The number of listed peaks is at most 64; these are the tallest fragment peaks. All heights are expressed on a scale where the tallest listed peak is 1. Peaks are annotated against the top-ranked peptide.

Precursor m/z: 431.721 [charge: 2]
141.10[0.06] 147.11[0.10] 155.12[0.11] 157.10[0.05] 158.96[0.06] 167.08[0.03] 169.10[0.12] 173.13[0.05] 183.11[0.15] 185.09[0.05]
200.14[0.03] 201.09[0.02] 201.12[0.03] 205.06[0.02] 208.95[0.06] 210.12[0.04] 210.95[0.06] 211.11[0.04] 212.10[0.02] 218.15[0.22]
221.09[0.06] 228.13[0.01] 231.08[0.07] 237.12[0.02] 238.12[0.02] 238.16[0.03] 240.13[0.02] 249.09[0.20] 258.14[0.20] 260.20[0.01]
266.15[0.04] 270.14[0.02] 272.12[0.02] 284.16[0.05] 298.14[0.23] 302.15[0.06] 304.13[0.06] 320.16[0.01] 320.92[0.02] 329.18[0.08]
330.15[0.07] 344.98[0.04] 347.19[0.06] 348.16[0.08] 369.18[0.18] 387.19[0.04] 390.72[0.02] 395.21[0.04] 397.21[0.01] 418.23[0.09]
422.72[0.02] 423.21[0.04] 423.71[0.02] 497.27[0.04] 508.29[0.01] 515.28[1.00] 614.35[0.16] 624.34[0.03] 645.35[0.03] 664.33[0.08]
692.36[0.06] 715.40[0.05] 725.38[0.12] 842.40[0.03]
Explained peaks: 141.10 internal PA-CO; 147.11 y1+; 169.10 internal PA; 185.09 b2-CH4SO+; 200.14 y2-H2O+; 201.09 internal AE; 201.12 y2-NH3+; 218.15 y2+; 221.09 a2+; 231.08 b2-H2O+; 249.09 b2+; 258.14 y5++; 272.12 internal AEA; 284.16 b3-CH4SO+; 298.14 internal PAE; 320.16 a3+; 329.18 y3-H2O+; 330.15 b3-H2O+; 347.19 y3+; 348.16 b3+; 369.18 internal PAEA; 397.21 internal VPAE; 418.23 y4+; 422.72 p-H2O++; 497.27 y5-H2O+; 515.28 y5+; 614.35 y6+; 715.40 y7+
ID: M(ox)TVPAEAK (confidence 0.99)
PTMs: oxidation on M1
Elemental formula: C36H63N9O13S
Explained intensity: 68%
Bonds covered: 7 of 7
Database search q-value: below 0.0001
Source protein: Lipopolysaccharide biosynthesis protein (rffA, Q6MLY2)

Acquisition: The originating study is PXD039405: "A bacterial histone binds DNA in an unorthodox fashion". Sample details: organism: Bdellovibrio bacteriovorus; material: cells; extract: whole cell extract; method: Q Exactive, HCD, 120 min gradient. Proteins were digested with trypsin. The method of fragmentation was HCD.